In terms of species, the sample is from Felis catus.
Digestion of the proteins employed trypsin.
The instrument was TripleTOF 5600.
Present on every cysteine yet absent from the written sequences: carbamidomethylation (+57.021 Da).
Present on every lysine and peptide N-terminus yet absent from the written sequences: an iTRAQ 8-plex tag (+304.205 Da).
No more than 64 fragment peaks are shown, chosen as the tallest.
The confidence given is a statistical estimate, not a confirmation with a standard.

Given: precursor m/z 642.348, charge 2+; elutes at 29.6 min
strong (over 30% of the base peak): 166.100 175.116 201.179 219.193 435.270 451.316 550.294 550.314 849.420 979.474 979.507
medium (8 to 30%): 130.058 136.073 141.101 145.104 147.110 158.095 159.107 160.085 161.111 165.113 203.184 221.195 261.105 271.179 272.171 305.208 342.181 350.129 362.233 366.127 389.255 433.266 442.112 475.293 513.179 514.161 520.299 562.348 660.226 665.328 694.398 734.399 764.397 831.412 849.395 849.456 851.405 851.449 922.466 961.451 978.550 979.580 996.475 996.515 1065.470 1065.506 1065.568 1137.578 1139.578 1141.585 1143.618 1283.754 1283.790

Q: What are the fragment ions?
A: {"435.270": "y3", "175.116": "y1", "550.294": "y4", "849.420": "b6", "520.299": "b3", "362.233": "b1", "996.475": "b7", "433.266": "b2", "922.466": "y8", "734.399": "b5", "158.095": "y1-NH3", "764.397": "y6", "271.179": "y2-NH3", "831.412": "b6-H2O", "665.328": "y5"}

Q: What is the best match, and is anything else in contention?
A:
1. GASVDDFLR (confidence 0.99)

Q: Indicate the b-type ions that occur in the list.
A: b1, b2, b3, b5, b6 and b7.